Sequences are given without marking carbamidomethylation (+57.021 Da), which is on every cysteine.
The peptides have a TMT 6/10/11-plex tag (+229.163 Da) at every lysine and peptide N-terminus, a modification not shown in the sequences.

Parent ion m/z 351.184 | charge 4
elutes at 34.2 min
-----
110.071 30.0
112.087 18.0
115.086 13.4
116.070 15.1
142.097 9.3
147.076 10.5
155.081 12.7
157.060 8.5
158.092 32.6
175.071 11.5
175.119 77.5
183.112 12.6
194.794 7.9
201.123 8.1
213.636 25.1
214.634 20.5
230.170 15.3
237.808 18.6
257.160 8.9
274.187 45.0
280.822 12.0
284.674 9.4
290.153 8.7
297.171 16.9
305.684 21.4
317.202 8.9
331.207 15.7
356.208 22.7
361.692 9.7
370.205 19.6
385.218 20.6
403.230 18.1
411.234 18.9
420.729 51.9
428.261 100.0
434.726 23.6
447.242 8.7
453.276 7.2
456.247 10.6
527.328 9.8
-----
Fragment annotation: y1 = 175.119, y2 = 274.187, y1-NH3 = 158.092, H immonium = 110.071, b5^2 = 434.726, b3^2 = 305.684, y3-H2O = 385.218, b4^2 = 370.205, y3 = 403.230, R-NH3 immonium = 112.087, b3-NH3^2 = 297.171, whole tag = 230.170, b4-NH3^2 = 361.692, b1 = 317.202, y2-NH3 = 257.160, b5^3 = 290.153
First choice: SHREEMEVR
Certainty: very high, 99%
Also possible: nothing close
Modifications: only the fixed ones
Molecular formula: C54[13C]4H97N18[15N]O19S
Theoretical neutral mass: 1400.7033 Da
Matched intensity: 46%
From protein: Core-binding factor subunit beta (CBFB, Q13951)
Order not fixed by the main ion series: H2-R3

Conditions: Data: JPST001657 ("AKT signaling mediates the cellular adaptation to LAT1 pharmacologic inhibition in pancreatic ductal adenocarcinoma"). The biological source of the sample is Homo sapiens. The sample: strain: MIA PaCa-2; material: cells. Protein cleavage by trypsin. Instrument for these spectra: Q Exactive.